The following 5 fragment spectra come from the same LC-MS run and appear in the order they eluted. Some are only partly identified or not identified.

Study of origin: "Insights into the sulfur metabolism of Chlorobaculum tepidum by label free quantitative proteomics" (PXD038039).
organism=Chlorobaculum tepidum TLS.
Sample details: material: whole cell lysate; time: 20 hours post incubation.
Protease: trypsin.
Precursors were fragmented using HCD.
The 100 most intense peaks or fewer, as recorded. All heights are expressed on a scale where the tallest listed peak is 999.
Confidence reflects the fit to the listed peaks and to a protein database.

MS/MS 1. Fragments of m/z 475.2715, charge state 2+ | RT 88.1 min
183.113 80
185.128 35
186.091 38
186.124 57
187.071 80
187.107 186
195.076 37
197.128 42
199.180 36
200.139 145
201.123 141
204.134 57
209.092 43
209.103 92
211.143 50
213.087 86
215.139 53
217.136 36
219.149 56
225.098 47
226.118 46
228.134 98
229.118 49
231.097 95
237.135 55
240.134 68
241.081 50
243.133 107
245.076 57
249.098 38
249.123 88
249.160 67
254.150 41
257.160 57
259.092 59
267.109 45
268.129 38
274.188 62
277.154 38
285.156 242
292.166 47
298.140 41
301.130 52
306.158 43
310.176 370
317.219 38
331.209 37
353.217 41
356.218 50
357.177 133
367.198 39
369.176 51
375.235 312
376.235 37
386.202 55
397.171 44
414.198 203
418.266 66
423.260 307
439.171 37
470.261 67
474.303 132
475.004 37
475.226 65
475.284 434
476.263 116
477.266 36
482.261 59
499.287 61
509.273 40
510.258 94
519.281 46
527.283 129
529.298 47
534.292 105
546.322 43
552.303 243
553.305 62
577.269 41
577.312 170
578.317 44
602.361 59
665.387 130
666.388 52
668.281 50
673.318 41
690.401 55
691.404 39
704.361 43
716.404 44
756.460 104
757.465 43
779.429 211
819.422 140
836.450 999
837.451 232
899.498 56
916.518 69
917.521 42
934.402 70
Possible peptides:
1. IGNIELYK (very high, 99%)
Modifications: none
Peak labels:
y2 +YK: 310.176
y3 +L: 423.260
y4 +E: 552.303
y5 +I: 665.387
y6 +N: 779.429
y7 +G: 836.450
b3 +IGN: 285.156
b5 +IE: 527.283
y2-H2O: 292.166
y4-H2O: 534.292
y7-NH3: 819.422
b3-NH3: 268.129
b5-H2O: 509.273
b5-NH3: 510.258
a3: 257.160
a5: 499.287
internal IEL: 356.218
internal NIE: 357.177
internal GNIE: 414.198
internal NIEL: 470.261
internal IELY: 519.281
y4 isotope: 553.305
y5 isotope: 666.388
y7 isotope: 837.451

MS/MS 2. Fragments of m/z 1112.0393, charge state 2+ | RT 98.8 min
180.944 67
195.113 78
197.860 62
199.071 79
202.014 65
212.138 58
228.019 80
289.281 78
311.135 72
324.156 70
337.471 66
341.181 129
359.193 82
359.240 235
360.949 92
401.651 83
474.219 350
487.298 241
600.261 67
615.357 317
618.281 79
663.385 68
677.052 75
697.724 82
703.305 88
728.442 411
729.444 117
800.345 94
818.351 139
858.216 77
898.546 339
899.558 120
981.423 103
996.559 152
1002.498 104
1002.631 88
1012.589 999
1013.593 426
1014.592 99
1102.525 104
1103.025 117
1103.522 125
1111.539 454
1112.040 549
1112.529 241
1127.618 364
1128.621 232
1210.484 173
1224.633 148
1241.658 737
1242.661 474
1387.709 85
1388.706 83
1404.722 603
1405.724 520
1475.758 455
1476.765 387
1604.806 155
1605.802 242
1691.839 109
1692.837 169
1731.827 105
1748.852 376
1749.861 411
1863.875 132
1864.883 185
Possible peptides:
1. KTEDGSEAYNDNGILQQAIR at M+1 (very high, 99%)
Modifications: none
Peak labels:
y3 +AIR: 359.240
y4 +Q: 487.298
y5 +Q: 615.357
y6 +L: 728.442
y8 +GI: 898.546
y9 +N: 1012.589
y10 +D: 1127.618
y11 +N: 1241.658
y12 +Y: 1404.722
y13 +A: 1475.758
y14 +E: 1604.806
y15 +S: 1691.839
y16 +G: 1748.852
y17 +D: 1863.875
b3 +KTE: 359.193
b4 +D: 474.219
b8: 818.351
b9 +Y: 981.423
b11 +ND: 1210.484
y11-NH3: 1224.633
y16-NH3: 1731.827
b2-H2O: 212.138
b3-H2O: 341.181
b6-H2O: 600.261
b8-H2O: 800.345
prec-H2O++: 1102.525
prec++: 1111.539
y6 isotope: 729.444
y9 isotope: 1013.593
y9 2nd isotope: 1014.592
prec-H2O++ isotope: 1103.025
prec-H2O++ 2nd isotope: 1103.522
prec++ isotope: 1112.040
y10 isotope: 1128.621
y11 isotope: 1242.661
y12 isotope: 1405.724
y13 isotope: 1476.765
y14 isotope: 1605.802
y15 isotope: 1692.837
y16 isotope: 1749.861
y17 isotope: 1864.883

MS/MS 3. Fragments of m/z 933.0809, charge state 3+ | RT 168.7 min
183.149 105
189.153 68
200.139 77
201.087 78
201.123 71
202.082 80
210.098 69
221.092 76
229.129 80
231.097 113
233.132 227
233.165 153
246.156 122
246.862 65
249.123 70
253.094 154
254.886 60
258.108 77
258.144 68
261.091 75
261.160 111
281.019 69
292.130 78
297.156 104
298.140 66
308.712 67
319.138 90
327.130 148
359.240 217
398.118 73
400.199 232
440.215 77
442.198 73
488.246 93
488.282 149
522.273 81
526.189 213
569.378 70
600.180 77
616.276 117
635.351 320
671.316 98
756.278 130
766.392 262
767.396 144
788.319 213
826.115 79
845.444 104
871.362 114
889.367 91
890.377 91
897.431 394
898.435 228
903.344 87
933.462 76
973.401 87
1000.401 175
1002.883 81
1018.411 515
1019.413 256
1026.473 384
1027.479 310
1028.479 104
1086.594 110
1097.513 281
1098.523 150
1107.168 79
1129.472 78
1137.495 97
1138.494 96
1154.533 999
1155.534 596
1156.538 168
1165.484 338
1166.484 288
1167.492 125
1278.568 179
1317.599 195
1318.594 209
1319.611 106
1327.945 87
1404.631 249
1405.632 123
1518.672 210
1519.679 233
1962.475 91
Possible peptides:
1. YVHDTGDTEFLNSYGAEMMFEIAR at M+1 (very high, 99%)
Modifications: none
Peak labels:
y2 +AR: 246.156
y3 +I: 359.240
y4 +E: 488.282
y5 +F: 635.351
y6 +M: 766.392
y7 +M: 897.431
y8 +E: 1026.473
y9 +A: 1097.513
y10 +G: 1154.533
y11 +Y: 1317.599
y12 +S: 1404.631
y13 +N: 1518.672
b3 +YVH: 400.199
b5 +DT: 616.276
b7 +GD: 788.319
b8 +T: 889.367
b9 +E: 1018.411
b10 +F: 1165.484
b11 +L: 1278.568
y2-NH3: 229.129
y7-H2O++: 440.215
b8-H2O: 871.362
b9-H2O: 1000.401
internal AE: 201.087
internal NS: 202.082
internal YG: 221.092
internal TE: 231.097
internal FL-CO: 233.165
internal HD: 253.094
internal GAE: 258.108
internal EM: 261.091
internal FL: 261.160
internal YGA: 292.130
y6 isotope: 767.396
b8 isotope: 890.377
y7 isotope: 898.435
b9 isotope: 1019.413
y8 isotope: 1027.479
y8 2nd isotope: 1028.479
y9 isotope: 1098.523
y10 isotope: 1155.534
y10 2nd isotope: 1156.538
b10 isotope: 1166.484
b10 2nd isotope: 1167.492
y11 isotope: 1318.594
y12 isotope: 1405.632
y13 isotope: 1519.679

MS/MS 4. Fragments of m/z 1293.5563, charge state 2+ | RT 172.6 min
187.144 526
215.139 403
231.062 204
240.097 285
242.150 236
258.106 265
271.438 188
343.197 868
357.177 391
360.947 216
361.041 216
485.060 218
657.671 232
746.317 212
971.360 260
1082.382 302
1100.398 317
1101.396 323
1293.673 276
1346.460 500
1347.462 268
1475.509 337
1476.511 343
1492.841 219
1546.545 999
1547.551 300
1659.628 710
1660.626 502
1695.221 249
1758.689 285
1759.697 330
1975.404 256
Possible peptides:
1. TLQVEQEVLAEMDEAAEEETAND and a sodium ion in place of a proton (+21.982 Da), position not fixed by the fragments (low, 40%)
Peak labels:
y9: 971.360
y10 +E: 1100.398
y12 +MD: 1346.460
y13 +E: 1475.509
y14 +A: 1546.545
y15 +L: 1659.628
y16 +V: 1758.689
b2 +TL: 215.139
b3 +Q: 343.197
y2-NH3: 231.062
y10-H2O: 1082.382
a2: 187.144
internal EQ-H2O: 240.097
internal LQ: 242.150
internal EQ: 258.106
internal QVE: 357.177
y10 isotope: 1101.396
y12 isotope: 1347.462
y13 isotope: 1476.511
y14 isotope: 1547.551
y15 isotope: 1660.626
y16 isotope: 1759.697

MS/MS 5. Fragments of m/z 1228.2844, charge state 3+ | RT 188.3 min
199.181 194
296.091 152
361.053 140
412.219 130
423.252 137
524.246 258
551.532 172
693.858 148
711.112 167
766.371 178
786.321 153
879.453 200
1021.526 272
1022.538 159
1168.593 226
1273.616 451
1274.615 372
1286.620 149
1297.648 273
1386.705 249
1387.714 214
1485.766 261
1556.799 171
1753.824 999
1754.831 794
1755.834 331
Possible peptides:
1. GNAEYLRPVTGDIVATGTLPTEEEFAALIESFDR at M+1 (high, 90%)
Modifications: none
Peak labels:
y4: 524.246
y6 +IE: 766.371
y7 +L: 879.453
y9 +AA: 1021.526
y10 +F: 1168.593
y11 +E: 1297.648
y15: 1753.824
b12: 1273.616
b13 +I: 1386.705
b13++: 693.858
b14 +V: 1485.766
b15 +A: 1556.799
y9 isotope: 1022.538
b12 isotope: 1274.615
b13 isotope: 1387.714
y15 isotope: 1754.831
y15 2nd isotope: 1755.834